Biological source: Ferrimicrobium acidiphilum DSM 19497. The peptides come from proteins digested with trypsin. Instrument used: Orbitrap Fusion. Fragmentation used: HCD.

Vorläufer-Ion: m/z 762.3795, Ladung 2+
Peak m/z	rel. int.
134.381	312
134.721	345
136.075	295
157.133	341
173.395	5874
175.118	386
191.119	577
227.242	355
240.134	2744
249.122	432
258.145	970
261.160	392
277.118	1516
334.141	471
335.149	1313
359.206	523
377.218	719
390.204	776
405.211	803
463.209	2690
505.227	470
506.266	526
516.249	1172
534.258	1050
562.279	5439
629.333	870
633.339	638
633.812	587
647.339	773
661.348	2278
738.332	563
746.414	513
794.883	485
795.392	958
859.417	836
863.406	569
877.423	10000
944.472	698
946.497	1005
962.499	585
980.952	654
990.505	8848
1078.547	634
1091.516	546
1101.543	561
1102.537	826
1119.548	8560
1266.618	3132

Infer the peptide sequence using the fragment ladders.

The precursor at m/z 762.3795, charge 2+, has a neutral mass of 1522.744 Da.

Start at 19.018 (water plus a proton) and follow the y series from the C-terminus:
y1 175.118: +156.100 = R
y2 335.149: +160.031 = C(+57.02)
y3 463.209: +128.060 = Q
y4 562.279: +99.070 = V
y5 661.348: +99.069 = V
y7 877.423: +216.075 = a gap that may be D + T, or E + S (this step gives no order)
y8 990.505: +113.082 = L/I
y9 1119.548: +129.043 = E
y10 1266.618: +147.070 = F
Subtracting the last y ion from MH+: 257.13 = a gap that may be A + W, or E + K, or R + T (this step gives no order)

Reading the b ions from the N-terminus, with a proton (1.007) as the start:
b(n) 258.145: +257.138 = a gap that may be E + K, or R + T (this step gives no order)
b(n) 405.211: +147.066 = F
b(n) 534.258: +129.047 = E
b(n) 647.339: +113.081 = L/I
b(n) 863.406: +216.067 = a gap that may be D + T, or E + S (this step gives no order)

That gives <gap 257.138>FEL<gap 216.067>VVQC[+57.0215]R; these steps do not settle the rest. L = Leu or Ile.

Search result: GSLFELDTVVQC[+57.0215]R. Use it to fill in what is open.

- GSL: calculated 257.138, observed 257.138
- DT: calculated 216.075, observed 216.067
The peptide's calculated mass is 1522.745 Da.

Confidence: secure
Annotation: y1 at 175.118, y2 at 335.149, y3 at 463.209, y4 at 562.279, y5 at 661.348, y7 at 877.423, y8 at 990.505, y9 at 1119.548, y10 at 1266.618, y10++ at 633.812, b3 at 258.145, b4 at 405.211, b5 at 534.258, b6 at 647.339, b8 at 863.406, b9 at 962.499, y7-H2O at 859.417, y9-H2O at 1101.543, y9-NH3 at 1102.537, b3-H2O at 240.134, b5-H2O at 516.249, b6-H2O at 629.333, b9-H2O at 944.472, a4 at 377.218, int. FE-CO at 249.122, int. LF at 261.160, int. FE at 277.118, int. LFE at 390.204, int. FELD at 505.227